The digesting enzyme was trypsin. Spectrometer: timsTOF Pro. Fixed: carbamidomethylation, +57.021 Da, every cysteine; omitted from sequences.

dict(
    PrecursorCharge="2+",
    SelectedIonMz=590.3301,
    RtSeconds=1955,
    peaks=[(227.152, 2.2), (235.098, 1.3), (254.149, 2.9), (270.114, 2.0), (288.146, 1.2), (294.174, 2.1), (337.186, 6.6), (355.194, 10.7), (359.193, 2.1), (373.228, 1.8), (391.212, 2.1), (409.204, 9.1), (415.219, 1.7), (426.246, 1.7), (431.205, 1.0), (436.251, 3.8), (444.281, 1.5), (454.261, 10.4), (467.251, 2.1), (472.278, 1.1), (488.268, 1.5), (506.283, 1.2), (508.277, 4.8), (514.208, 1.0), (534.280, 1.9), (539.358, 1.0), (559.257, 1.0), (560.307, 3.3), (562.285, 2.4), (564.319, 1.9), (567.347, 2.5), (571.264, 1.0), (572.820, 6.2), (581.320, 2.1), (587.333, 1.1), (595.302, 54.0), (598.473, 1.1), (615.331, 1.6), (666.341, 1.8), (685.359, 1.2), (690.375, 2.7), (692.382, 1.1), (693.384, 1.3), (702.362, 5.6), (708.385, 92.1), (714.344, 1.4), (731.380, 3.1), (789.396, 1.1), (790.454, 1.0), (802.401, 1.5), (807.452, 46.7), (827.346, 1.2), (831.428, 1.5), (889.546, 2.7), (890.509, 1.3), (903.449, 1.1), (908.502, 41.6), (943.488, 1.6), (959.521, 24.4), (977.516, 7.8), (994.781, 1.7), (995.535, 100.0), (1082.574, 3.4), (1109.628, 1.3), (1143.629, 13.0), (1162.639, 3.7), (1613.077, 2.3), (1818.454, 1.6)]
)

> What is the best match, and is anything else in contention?
ALSTVLSVDFK [firm, 99%]

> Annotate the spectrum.
254.149 is b3-H2O | 294.174 is y2 | 355.194 is b4-H2O | 409.204 is y3 | 444.281 is a5 | 454.261 is b5-H2O | 472.278 is b5 | 508.277 is y4 | 567.347 is b6-H2O | 581.320 is precursor-H2O 2+ | 595.302 is y5 | 690.375 is y6-H2O | 708.385 is y6 | 807.452 is y7 | 908.502 is y8 | 977.516 is y9-H2O | 995.535 is y9

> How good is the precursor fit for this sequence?
Theory gives m/z 590.3346; the error is then -7.7 ppm.